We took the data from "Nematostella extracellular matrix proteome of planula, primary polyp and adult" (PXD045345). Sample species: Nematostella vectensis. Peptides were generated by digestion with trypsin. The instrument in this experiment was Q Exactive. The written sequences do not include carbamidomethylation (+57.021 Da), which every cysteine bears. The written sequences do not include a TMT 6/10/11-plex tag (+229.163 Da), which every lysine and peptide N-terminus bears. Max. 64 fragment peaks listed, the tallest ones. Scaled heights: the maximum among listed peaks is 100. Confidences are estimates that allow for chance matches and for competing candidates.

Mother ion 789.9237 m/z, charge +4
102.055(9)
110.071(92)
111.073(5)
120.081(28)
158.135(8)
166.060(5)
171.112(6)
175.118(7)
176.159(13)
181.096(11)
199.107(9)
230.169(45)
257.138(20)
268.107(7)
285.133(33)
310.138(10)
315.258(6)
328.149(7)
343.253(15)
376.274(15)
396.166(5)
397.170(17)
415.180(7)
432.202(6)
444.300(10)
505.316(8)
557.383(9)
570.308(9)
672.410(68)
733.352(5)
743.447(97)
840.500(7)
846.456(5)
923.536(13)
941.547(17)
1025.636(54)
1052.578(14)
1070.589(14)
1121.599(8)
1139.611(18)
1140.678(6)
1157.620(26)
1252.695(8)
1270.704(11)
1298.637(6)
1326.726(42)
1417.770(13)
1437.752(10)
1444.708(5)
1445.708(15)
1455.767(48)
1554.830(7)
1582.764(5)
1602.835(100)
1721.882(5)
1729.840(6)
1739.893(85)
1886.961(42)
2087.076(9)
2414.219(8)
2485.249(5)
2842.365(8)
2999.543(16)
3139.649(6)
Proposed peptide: LTLDAPTESIFHFEGEDYKEK
How sure: confident
Lower-ranked matches: -
Modifications: only the fixed ones
Formula: C136[13C]12H225N28[15N]3O44
Mass error: +0.7 ppm
Matched intensity: 87%
Protein match: Uncharacterized protein (NEMVEDRAFT_v1g226879, A7S667)
Location: 666-686
Neutral mass: 3155.666 Da
Peak annotations: 102.055 (immonium E), 110.071 (immonium H), 111.073 (immonium H isotope), 120.081 (immonium F), 171.112 (PT-CO internal), 181.096 (PT-H2O internal), 199.107 (PT internal), 230.169 (intact tag), 257.138 (FH-CO internal), 285.133 (FH internal), 310.138 (PTE-H2O internal), 315.258 (a(1)), 328.149 (PTE internal), 343.253 (b(1)), 376.274 (y(1)), 415.180 (PTES internal), 432.202 (FHF internal), 444.300 (b(2)), 505.316 (y(2)), 557.383 (b(3)), 672.410 (b(4)), 743.447 (b(5)), 840.500 (b(6)), 923.536 (b(7)-H2O), 941.547 (b(7)), 1025.636 (y(4)), 1052.578 (b(8)-H2O), 1070.589 (b(8)), 1139.611 (b(9)-H2O), 1157.620 (b(9)), 1252.695 (b(10)-H2O), 1270.704 (b(10)), 1326.726 (y(7)), 1417.770 (b(11)), 1437.752 (y(8)-H2O), 1455.767 (y(8)), 1554.830 (b(12)), 1602.835 (y(9)), 1721.882 (y(10)-H2O), 1739.893 (y(10)), 1886.961 (y(11)), 2087.076 (y(13)), 2414.219 (y(16)), 2485.249 (y(17))